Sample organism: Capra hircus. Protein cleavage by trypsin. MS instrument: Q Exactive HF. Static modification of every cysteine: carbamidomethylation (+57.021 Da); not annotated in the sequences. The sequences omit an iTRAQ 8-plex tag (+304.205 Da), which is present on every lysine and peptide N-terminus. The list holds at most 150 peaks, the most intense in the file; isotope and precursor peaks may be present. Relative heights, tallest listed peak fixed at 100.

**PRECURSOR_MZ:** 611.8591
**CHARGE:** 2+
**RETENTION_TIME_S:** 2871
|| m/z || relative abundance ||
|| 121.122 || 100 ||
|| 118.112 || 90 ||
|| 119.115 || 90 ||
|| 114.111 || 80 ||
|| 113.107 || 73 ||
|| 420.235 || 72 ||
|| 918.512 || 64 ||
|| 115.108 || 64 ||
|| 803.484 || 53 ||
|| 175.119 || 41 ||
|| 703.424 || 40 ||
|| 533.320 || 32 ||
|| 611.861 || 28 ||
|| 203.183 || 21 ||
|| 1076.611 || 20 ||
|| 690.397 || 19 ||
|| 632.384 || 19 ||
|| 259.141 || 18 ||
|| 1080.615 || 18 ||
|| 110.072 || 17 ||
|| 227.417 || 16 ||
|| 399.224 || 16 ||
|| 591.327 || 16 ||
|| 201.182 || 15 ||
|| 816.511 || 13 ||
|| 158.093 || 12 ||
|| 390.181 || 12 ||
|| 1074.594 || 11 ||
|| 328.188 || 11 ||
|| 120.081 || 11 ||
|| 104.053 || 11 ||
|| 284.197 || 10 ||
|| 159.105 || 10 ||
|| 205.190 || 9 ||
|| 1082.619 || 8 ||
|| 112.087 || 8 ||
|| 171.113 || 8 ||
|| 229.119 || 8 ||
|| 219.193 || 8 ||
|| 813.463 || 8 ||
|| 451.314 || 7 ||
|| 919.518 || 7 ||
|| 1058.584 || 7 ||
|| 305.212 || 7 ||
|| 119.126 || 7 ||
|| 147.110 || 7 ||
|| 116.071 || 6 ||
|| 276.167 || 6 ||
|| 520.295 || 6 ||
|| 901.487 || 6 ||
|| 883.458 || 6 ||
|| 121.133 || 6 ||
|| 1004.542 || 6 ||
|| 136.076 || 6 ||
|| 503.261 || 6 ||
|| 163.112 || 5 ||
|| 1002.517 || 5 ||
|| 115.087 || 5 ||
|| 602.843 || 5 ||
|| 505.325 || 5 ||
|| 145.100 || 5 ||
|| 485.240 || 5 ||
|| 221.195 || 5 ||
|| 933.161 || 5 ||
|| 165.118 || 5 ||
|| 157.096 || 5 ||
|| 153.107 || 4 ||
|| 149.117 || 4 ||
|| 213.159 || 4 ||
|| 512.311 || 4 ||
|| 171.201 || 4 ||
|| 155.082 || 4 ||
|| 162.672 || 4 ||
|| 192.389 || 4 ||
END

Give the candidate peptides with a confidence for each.
DIVALMTR (secure)

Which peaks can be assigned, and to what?
175.119 → y(1)
276.167 → y(2)
520.295 → y(4)
591.327 → y(5)
690.397 → y(6)
803.484 → y(7)
420.235 → b(1)
533.320 → b(2)
632.384 → b(3)
703.424 → b(4)
816.511 → b(5)
158.093 → y(1)-NH3
259.141 → y(2)-NH3
390.181 → y(3)-NH3
503.261 → y(4)-NH3
505.325 → a(2)
602.843 → precursor-H2O²⁺
611.861 → precursor²⁺
171.113 → int. VA
213.159 → int. IV
284.197 → int. IVA
104.053 → imm(M)
112.087 → imm(R-NH3)
305.212 → whole tag
113.107 → tag reporter
114.111 → tag reporter
115.108 → tag reporter
118.112 → tag reporter
119.115 → tag reporter
121.122 → tag reporter

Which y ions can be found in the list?
y1, y2, y4, y5, y6 and y7.

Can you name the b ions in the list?
b1, b2, b3, b4 and b5.

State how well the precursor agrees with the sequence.
The expected m/z is 611.8602, making the error -1.8 ppm.